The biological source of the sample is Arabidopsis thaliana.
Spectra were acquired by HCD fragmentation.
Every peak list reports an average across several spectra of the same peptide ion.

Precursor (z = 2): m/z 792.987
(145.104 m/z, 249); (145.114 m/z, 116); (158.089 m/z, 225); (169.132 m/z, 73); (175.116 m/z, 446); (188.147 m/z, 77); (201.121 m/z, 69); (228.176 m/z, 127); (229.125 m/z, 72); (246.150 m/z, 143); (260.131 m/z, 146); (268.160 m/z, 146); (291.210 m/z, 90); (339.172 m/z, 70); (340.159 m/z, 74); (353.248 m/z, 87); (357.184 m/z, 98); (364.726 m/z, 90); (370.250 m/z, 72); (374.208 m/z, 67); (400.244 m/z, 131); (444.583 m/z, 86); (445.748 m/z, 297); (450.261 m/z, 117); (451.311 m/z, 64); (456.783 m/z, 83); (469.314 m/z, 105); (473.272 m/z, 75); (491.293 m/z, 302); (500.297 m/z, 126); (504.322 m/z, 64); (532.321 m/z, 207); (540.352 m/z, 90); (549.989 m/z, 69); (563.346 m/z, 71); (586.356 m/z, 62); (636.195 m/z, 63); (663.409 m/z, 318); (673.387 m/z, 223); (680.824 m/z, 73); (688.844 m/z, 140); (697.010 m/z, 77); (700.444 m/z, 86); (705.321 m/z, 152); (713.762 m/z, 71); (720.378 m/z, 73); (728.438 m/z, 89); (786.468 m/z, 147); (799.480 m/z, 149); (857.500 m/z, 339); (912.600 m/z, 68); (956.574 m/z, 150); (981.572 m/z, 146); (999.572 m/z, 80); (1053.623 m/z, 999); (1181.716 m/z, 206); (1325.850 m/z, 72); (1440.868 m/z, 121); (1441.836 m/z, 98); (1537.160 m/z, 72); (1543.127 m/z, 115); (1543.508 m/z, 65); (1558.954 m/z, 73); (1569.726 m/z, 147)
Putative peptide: [iTRAQ4plex]-DK[iTRAQ4plex]PVALSIVQAR
Match confidence: high, 99%
Alternatives: none in contention
Monoisotopic mass: 1583.9603 Da
Bond coverage: 11 of 11
Source protein: Photosystem I P700 chlorophyll a apoprotein A2 (psaB, P56767)
Residues: 695-706
Peak identities: 145.104 [whole tag], 158.089 [y1-NH3], 175.116 [y1], 201.121 [LS internal], 229.125 [y2-NH3], 246.150 [y2], 260.131 [b1], 268.160 [PVA internal], 357.184 [y3-NH3], 370.250 [K[iTRAQ4plex]P internal], 374.208 [y3], 456.783 [b6++], 469.314 [K[iTRAQ4plex]PV internal], 473.272 [y4], 491.293 [b7-H2O++], 500.297 [b7++], 504.322 [a2], 532.321 [b2], 540.352 [K[iTRAQ4plex]PVA internal], 586.356 [y5], 663.409 [y11++], 673.387 [y6], 700.444 [a4], 728.438 [b4], 786.468 [y7], 799.480 [b5], 857.500 [y8], 956.574 [y9], 981.572 [b7-H2O], 999.572 [b7], 1053.623 [y10]